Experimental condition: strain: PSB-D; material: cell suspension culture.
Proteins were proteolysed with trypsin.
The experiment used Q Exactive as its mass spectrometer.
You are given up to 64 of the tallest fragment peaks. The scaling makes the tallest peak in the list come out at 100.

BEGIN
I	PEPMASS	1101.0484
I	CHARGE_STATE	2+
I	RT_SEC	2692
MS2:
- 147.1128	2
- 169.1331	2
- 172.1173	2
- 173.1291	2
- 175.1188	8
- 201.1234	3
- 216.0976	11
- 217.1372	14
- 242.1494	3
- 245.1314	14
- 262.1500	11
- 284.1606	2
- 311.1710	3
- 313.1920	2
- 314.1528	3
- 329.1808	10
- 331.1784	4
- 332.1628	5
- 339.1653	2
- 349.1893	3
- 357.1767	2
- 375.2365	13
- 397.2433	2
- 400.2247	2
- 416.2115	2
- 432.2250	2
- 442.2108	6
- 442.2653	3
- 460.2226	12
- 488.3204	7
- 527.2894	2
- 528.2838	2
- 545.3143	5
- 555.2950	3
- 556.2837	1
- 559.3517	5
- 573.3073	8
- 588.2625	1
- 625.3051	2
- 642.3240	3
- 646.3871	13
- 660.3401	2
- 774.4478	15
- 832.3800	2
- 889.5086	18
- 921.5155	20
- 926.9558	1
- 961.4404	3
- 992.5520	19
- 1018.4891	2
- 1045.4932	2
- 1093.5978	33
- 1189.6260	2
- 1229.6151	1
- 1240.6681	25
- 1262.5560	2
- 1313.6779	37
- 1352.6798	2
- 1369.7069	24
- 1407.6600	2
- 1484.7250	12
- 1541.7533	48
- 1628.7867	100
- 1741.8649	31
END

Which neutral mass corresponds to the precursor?
2200.082 Da. Working: subtract the proton mass 1.00728 from the m/z, then multiply by 2.

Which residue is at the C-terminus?
R = arginine.

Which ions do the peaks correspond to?
175.1188: y1, 262.1500: y2, 375.2365: y3, 488.3204: y4, 559.3517: y5, 646.3871: y6, 774.4478: y7, 921.5155: y8, 992.5520: y9, 1093.5978: y10, 1240.6681: y11, 1369.7069: y12, 1484.7250: y13, 1541.7533: y14, 1628.7867: y15, 1741.8649: y16, 245.1314: b2, 332.1628: b3, 460.2226: b4, 573.3073: b5, 660.3401: b6, 832.3800: b8, 961.4404: b9, 1352.6798: y12-NH3, 926.9558: y17-NH3(2+), 314.1528: b3-H2O, 442.2108: b4-H2O, 555.2950: b5-H2O, 556.2837: b5-NH3, 642.3240: b6-H2O, 1262.5560: b12-H2O, 217.1372: a2, 432.2250: a4, 545.3143: a5, 173.1291: int. LS-CO, 201.1234: int. LS, 216.0976: int. SQ, 242.1494: int. QL, 311.1710: int. LSQ-H2O, 329.1808: int. LSQ, 416.2115: int. SQLS, 442.2653: int. LSQL

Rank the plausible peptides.
1. MLSQLSGDEFTAFQSAIISR - confident